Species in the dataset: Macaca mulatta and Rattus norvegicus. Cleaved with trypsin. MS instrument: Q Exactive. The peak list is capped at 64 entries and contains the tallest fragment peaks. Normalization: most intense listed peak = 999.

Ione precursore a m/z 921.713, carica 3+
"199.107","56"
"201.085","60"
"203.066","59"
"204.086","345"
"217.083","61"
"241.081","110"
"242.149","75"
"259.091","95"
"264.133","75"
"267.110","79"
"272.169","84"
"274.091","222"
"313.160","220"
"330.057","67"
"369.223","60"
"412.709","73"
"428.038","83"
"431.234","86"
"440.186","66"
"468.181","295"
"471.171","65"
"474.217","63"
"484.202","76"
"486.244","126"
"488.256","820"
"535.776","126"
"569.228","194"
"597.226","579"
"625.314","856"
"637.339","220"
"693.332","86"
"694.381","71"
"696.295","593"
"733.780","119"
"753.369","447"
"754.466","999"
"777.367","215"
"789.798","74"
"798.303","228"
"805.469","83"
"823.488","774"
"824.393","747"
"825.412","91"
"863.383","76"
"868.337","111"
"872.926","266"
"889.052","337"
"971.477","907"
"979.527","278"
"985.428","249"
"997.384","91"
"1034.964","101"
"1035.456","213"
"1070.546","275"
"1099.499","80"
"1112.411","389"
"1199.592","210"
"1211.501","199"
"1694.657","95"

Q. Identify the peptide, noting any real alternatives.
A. SQDHEVGDEDVS(ph)GEEVFAQHGGQAR
Posterior probability: 99%

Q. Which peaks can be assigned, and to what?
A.
internal-EE-H2O 241.081
internal-EE 259.091
internal-HE 267.110
y6++ 313.160
y8++ 412.709
y4 431.234
a4 440.186
b4 468.181
y9++ 486.244
y5 488.256
y10++ 535.776
a5 569.228
b5 597.226
y6 625.314
y13++ 693.332
b6 696.295
b14-H3PO4++ 733.780
y7 753.369
y15-H3PO4++ 777.367
b15-H3PO4++ 798.303
b8 868.337
parent-H3PO4+++ 889.052
y9 971.477
y19-H3PO4++ 985.428
b9 997.384
y20-H3PO4++ 1034.964
y20-H3PO4++ iso1 1035.456
y10 1070.546
y21-H3PO4++ 1099.499
b10 1112.411
y11 1199.592
b16-H3PO4 1694.657